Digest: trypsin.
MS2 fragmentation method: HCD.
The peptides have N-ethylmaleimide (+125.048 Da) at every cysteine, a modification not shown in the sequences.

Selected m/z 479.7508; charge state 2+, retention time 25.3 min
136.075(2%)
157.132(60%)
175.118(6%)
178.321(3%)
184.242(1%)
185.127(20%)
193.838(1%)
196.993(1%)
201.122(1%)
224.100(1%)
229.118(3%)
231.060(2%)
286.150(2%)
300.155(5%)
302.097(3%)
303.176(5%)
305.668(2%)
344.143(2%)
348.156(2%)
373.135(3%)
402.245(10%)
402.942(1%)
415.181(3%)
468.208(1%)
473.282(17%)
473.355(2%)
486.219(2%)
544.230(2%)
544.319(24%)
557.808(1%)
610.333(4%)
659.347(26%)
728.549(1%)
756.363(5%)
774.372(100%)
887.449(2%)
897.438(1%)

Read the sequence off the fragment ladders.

For the precursor at m/z 479.7508 in charge state 2+, the neutral mass is 957.487 Da.

y series, reading in from the C-terminus, initial value water plus a proton (19.018):
y1 175.118: +156.100 = R
y2 303.176: +128.058 = Q
y3 402.245: +99.069 = V
y4 473.282: +71.037 = A
y5 544.319: +71.037 = A
y6 659.347: +115.028 = D
y7 774.372: +115.025 = D
y8 887.449: +113.077 = L/I
Gap between the last y ion and the whole peptide (MH+): 71.05 = A

b ions, from the N-terminus, starting at a proton (1.007):
b2 185.127: +184.120 = a mass that would fit A + L/I
b3 300.155: +115.028 = D
b4 415.181: +115.026 = D
b5 486.219: +71.038 = A

The peptide comes out as ALDDAAVQR, calculated mass 957.488 Da. The mass differences alone cannot distinguish L from I.

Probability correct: 0.99
Marked peaks: 157.132 -> a2; 175.118 -> y1; 185.127 -> b2; 201.122 -> LD-CO internal; 229.118 -> LD internal; 231.060 -> DD internal; 286.150 -> y2-NH3; 300.155 -> b3; 302.097 -> DDA internal; 303.176 -> y2; 344.143 -> LDD internal; 373.135 -> DDAA internal; 402.245 -> y3; 415.181 -> b4; 468.208 -> b5-H2O; 473.282 -> y4; 486.219 -> b5; 544.319 -> y5; 659.347 -> y6; 756.363 -> y7-H2O; 774.372 -> y7; 887.449 -> y8